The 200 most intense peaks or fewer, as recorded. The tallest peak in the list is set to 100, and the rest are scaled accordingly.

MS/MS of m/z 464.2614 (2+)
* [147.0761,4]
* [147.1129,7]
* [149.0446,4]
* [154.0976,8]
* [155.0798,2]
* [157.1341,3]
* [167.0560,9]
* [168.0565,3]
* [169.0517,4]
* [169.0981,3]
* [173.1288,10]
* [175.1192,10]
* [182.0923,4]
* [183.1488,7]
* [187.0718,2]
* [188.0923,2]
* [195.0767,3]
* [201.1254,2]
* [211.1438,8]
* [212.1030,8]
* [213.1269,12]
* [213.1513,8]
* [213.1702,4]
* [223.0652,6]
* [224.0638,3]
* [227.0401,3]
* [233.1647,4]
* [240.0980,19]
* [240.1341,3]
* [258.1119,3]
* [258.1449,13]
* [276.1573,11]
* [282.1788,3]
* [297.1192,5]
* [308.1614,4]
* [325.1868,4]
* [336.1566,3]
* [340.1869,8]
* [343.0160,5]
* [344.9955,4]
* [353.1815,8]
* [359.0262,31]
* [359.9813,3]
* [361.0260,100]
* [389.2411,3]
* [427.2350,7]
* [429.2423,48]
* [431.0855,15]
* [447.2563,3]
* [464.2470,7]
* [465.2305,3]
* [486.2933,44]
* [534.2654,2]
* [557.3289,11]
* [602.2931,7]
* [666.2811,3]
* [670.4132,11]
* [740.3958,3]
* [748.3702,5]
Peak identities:
147.1129 → y1 +K
276.1573 → y2 +E
389.2411 → y3 +L
486.2933 → y4 +P
557.3289 → y5 +A
670.4132 → y6 +L
258.1119 → b2 +EQ
258.1449 → y2-H2O
240.0980 → b2-H2O
353.1815 → b3-H2O
340.1869 → int(PLE)
Potential peptides:
1) EQLAPLEK | firm
Mods: none | Intensity explained: 26% | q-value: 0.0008 | Taxon: Homo sapiens | Observed mass: 926.508 Da | Order not fixed by the main ion series: E1-Q2

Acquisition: The sample was sourced from Homo sapiens. Sample details: material: cells; extract: streptavidin pull-down of biotinylated proteins. The protein sample was treated with trypsin for digestion. Acquisition instrument: Q Exactive HF. The software merged each recognised isotope cluster into one peak at charge 1.